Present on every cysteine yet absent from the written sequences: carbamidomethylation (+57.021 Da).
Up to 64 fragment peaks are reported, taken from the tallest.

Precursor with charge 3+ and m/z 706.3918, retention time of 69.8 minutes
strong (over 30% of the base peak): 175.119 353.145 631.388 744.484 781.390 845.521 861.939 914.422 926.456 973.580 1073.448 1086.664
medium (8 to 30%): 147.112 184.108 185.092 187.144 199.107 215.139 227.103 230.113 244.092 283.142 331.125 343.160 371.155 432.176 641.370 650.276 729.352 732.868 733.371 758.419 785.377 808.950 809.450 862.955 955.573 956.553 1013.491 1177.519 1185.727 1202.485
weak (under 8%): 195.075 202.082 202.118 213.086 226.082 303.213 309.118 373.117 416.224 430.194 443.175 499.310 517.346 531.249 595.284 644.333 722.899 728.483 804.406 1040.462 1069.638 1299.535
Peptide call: QTGTLTSNEVIQTLNTIKR
Confidence: 99%
Next best: none
Modified residues: none
Chemical formula: C89H157N27O32
Monoisotopic mass: 2116.1488 Da
Matched intensity: 57%
Backbone bonds with an ion: 11 of 18
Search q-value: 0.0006
Measured neutral mass: 2116.154 Da
Marked peaks: [(175.12, "y1"), (187.14, "internal TL-CO"), (202.08, "internal SN"), (202.12, "a2"), (213.09, "b2-NH3"), (215.14, "internal TL"), (226.08, "internal NE-H2O"), (230.11, "b2"), (244.09, "internal NE"), (303.21, "y2"), (331.13, "internal SNE"), (343.16, "internal NEV"), (371.16, "b4-NH3"), (430.19, "internal SNEV"), (517.35, "y4"), (631.39, "y5"), (758.42, "y13++"), (785.38, "b8-H2O"), (808.95, "y14++"), (809.45, "y14++ iso1"), (845.52, "y7"), (914.42, "b9-H2O"), (955.57, "y8-H2O"), (956.55, "y8-NH3"), (973.58, "y8"), (1013.49, "b10-H2O"), (1069.64, "y9-NH3"), (1086.66, "y9"), (1185.73, "y10")]

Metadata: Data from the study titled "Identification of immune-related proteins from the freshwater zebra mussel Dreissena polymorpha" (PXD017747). Organism of origin: Dreissena polymorpha. Proteolysis: trypsin. Spectrometer: Q Exactive HF.